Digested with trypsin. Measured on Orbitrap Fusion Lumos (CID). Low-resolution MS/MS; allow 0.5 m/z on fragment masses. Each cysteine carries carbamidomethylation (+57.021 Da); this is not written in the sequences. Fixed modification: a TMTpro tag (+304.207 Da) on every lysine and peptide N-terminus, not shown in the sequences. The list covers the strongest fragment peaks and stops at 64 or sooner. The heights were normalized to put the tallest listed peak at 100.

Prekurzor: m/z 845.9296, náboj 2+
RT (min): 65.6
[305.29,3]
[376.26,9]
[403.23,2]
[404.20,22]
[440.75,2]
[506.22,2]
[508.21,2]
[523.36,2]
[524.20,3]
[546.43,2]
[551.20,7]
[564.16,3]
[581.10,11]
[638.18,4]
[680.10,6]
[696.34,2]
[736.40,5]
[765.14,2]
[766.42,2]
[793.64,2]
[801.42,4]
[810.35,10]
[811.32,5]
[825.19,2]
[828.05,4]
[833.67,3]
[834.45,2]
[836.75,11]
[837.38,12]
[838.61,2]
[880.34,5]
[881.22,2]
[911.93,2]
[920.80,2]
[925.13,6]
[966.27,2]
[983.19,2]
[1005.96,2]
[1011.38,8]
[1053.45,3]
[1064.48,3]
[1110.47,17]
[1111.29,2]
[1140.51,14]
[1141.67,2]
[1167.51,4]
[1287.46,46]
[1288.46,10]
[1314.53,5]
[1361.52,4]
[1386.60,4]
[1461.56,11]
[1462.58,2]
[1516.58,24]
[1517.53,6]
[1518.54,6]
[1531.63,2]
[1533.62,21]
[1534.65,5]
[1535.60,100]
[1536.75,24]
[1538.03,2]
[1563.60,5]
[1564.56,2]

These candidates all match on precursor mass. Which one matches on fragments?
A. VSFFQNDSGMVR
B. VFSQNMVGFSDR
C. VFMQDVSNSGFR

The peptide is VFSQNMVGFSDR (B). The counts of b and y ions that match are 5 for A, 18 for B and 11 for C.

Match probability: 0.99
Matched peaks: 376.26 is a1 | 404.20 is b1 | 524.20 is y4 | 551.20 is b2 | 564.16 is y5-NH3 | 581.10 is y5 | 638.18 is b3 | 680.10 is y6 | 766.42 is b4 | 836.75 is precursor-H2O(2+) | 880.34 is b5 | 881.22 is b5 M+1 | 1011.38 is b6 | 1053.45 is y9 | 1110.47 is b7 | 1111.29 is b7 M+1 | 1140.51 is y10 | 1141.67 is y10 M+1 | 1167.51 is b8 | 1287.46 is y11 | 1288.46 is y11 M+1 | 1314.53 is b9 | 1516.58 is b11 | 1517.53 is b11 M+1